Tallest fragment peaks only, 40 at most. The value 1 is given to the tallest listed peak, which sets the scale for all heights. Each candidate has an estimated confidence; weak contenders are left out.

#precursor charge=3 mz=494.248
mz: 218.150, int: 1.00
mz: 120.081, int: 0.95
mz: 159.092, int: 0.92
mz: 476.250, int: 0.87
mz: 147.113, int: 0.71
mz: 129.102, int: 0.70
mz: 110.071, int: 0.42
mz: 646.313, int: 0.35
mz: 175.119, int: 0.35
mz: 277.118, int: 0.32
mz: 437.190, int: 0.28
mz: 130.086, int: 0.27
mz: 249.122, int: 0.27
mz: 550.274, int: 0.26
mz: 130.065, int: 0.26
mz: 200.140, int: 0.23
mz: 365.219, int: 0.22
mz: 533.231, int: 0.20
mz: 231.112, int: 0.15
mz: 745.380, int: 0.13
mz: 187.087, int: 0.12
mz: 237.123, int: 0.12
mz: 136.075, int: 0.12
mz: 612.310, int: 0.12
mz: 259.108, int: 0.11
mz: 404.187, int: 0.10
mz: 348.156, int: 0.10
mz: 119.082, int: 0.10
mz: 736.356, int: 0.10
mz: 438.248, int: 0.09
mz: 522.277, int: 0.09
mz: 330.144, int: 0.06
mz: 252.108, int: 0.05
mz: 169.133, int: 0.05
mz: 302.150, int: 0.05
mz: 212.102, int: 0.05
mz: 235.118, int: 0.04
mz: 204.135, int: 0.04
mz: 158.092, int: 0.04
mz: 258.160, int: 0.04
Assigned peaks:
m/z 175.119: y(1)+
m/z 404.187: y(3)+
m/z 533.231: y(4)+
m/z 646.313: y(5)+
m/z 745.380: y(6)+
m/z 252.108: b(2)+
m/z 437.190: b(4)+
m/z 550.274: b(5)+
m/z 736.356: b(6)+
m/z 158.092: y(1)-NH3+
m/z 522.277: a(5)+
m/z 110.071: H immonium
m/z 159.092: W immonium
Ranked matches:
1. HNGQIWVLENDR [0.99]
PTMs: none
Calculated mass: 1479.7219 Da
Intensity explained: 31%

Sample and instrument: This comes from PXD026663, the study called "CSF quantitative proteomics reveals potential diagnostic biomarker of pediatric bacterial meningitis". Species sampled: Homo sapiens. Sample conditions: material: cerebrospinal fluid. The proteins were cleaved with trypsin. Instrument = Q Exactive. Fragment peaks have been charge-reduced to 1+ wherever their charge could be determined.